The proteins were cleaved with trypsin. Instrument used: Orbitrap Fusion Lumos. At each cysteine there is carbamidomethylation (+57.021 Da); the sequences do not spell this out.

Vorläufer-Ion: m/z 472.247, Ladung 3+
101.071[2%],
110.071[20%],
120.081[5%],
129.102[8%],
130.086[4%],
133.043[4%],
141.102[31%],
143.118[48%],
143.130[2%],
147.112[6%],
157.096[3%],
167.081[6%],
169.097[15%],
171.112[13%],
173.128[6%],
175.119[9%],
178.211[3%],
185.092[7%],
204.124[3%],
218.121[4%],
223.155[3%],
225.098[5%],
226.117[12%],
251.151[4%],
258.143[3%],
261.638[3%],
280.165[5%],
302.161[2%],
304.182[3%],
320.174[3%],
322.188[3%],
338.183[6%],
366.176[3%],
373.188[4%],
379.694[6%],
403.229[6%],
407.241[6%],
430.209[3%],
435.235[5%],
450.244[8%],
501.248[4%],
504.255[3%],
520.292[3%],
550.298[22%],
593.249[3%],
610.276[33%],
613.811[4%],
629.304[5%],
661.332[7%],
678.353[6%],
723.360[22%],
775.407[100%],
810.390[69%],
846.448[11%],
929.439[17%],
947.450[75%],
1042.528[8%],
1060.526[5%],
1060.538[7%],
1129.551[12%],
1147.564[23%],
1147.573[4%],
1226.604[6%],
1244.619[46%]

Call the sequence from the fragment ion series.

The precursor at m/z 472.247, charge 3+, has a neutral mass of 1413.719 Da.

Series: y; read from: C-terminus; start: water plus a proton (19.018):
y1 175.119: +156.101 = R
y2 322.188: +147.069 = F
y3 450.244: +128.056 = Q
y4 610.276: +160.032 = C(+57.02)
y5 723.360: +113.084 = L/I
y6 810.390: +87.030 = S
y7 947.450: +137.060 = H
y8 1060.538: +113.088 = L/I
y9 1147.564: +87.026 = S
y10 1244.619: +97.055 = P
End of the y ladder to MH+: 170.11 = a gap (could be A + V, or G + L/I, in either order)

Reading, N- to C-terminus: [gap 170.11]PSLHSLCQFR (unresolved stretches are given as masses). I and L are not distinguished.

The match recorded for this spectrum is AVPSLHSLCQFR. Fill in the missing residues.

AV accounts for the 170.11 gap (calc. 170.106).
Its calculated mass is 1413.719 Da, and the precursor gives 1413.719.

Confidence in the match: 99%
Interpreted peaks: 947.450 -> y7; 810.390 -> y6; 143.118 -> a2; 1244.619 -> y10; 610.276 -> y4; 1147.564 -> y9; 723.360 -> y5; 110.071 -> imm(H); 929.439 -> y7-H2O; 171.112 -> b2; 1129.551 -> y9-H2O; 175.119 -> y1; 450.244 -> y3; 1042.528 -> y8-H2O; 185.092 -> int(PS); 1060.538 -> y8; 403.229 -> b8++; 167.081 -> int(PS-H2O); 1226.604 -> y10-H2O; 338.183 -> int(SLH); 120.081 -> imm(F); 225.098 -> int(HS); 435.235 -> int(PSLH); 613.811 -> y10-H2O++; 251.151 -> int(LH); 133.043 -> imm(C(cam)); 322.188 -> y2; 157.096 -> int(PS-CO); 320.174 -> int(SLH-H2O); 223.155 -> int(LH-CO); 593.249 -> y4-NH3; 101.071 -> imm(Q)